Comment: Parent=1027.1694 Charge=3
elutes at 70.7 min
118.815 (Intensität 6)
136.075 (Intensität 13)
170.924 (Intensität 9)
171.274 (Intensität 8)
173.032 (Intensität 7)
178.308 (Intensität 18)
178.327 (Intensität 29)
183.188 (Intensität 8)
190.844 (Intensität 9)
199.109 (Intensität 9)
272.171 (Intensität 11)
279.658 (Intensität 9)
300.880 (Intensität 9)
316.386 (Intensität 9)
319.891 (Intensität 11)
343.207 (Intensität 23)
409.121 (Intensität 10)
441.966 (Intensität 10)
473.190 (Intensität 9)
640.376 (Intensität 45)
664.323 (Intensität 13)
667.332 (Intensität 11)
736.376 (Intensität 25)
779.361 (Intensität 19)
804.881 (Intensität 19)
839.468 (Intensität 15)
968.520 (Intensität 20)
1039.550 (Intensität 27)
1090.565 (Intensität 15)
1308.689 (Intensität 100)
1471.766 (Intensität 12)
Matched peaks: 1308.689 -> y13, 640.376 -> y6, 1039.550 -> y10, 736.376 -> y14++, 343.207 -> y3, 968.520 -> y9, 779.361 -> b8, 839.468 -> y8, 664.323 -> b7, 136.075 -> imm(Y), 1471.766 -> y14, 272.171 -> y2, 199.109 -> b2
Match: TPPEPAADPLTNEQFYPTAAEQAPTVAPR (confidence 90%)
Calculated monoisotopic mass: 3078.4934 Da
Mass error: -2.3 ppm
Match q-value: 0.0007
Neutral mass: 3078.486 Da
Residues the ladder does not order: T1-P2, P3-A7, P9-F15, P17-A19, Q22-A23, P24-V26, P28-R29

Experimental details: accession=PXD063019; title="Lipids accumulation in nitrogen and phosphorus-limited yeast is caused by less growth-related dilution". Species listed for the study: Yarrowia lipolytica and Rhodotorula toruloides. Recorded for this sample: strain: IFO0880; material: cells; method: label-free data-dependent acquisition, Orbitrap Fusion Lumos. The digesting enzyme was trypsin. The fragments were produced by HCD.